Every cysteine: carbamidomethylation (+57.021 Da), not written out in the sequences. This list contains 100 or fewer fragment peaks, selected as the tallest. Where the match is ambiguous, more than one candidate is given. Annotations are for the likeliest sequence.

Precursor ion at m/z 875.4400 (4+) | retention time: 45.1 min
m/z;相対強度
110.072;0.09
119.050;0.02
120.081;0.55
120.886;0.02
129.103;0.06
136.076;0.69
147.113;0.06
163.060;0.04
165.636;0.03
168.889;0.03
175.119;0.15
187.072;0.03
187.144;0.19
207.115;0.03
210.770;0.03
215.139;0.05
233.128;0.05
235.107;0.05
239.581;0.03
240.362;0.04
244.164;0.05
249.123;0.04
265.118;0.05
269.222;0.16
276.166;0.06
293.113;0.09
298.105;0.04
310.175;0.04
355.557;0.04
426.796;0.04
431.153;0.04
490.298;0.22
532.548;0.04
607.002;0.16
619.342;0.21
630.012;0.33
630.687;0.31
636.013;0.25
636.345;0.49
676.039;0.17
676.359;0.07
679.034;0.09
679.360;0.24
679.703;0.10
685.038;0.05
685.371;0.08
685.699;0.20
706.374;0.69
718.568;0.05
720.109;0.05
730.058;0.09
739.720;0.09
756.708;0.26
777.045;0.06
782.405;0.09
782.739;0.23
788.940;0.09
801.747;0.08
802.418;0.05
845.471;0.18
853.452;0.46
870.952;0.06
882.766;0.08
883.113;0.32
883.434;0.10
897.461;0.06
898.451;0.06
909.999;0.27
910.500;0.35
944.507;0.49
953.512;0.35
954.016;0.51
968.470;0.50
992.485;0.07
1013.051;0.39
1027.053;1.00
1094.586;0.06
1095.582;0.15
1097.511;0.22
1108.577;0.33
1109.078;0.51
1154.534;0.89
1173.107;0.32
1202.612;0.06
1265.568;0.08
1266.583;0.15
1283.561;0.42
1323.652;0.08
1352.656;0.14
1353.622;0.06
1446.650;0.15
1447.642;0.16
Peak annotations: 175.119 = y1 +R, 276.166 = y2 +T, 490.298 = y4 +TL, 619.342 = y5 +E, 310.175 = y5^2, 706.374 = y6 +S, 853.452 = y7 +F, 968.470 = y8 +D, 1097.511 = y9 +E, 1154.534 = y10 +G, 1283.561 = y11 +E, 1446.650 = y12 +Y, 788.940 = b14^2, 845.471 = b15^2 +I, 909.999 = b16^2 +E, 607.002 = b16^3, 953.512 = b17^2 +S, 636.013 = b17^3, 1027.053 = b18^2 +F, 685.038 = b18^3, 1108.577 = b19^2 +Y, 1173.107 = b20^2 +E, 782.405 = b20^3, 1323.652 = b23^2 +GED, 882.766 = b23^3, 1265.568 = y11-H2O, 944.507 = b17-H2O^2, 187.072 = int(EG), 187.144 = int(TL-CO), 215.139 = int(TL), 235.107 = int(SF), 265.118 = int(YE-CO), 293.113 = int(YE), 110.072 = imm. H, 120.081 = imm. F, 136.076 = imm. Y, 636.345 = b17^3+i, 685.371 = b18^3+i, 782.739 = b20^3+i, 910.500 = b16^2+i, 954.016 = b17^2+i, 1109.078 = b19^2+i, 1447.642 = y12+i
Hits: {"AKRALSSQHQARIEIESFYEGEDFSETLTR": "confident, 99%"}
Mods: none
Chemical formula: C151H236N44O52
Monoisotopic mass: 3497.7175 Da
Mass error: +3.8 ppm
Explained intensity: 71%
Cleavages seen: 15 of 29
Protein: Endoplasmic reticulum chaperone BiP (HSPA5, P11021)
Protein positions: 295-324
Measured neutral mass: 3497.731 Da

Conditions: Sample origin: Homo sapiens. The proteins underwent trypsin digestion. Peptides were fragmented with HCD.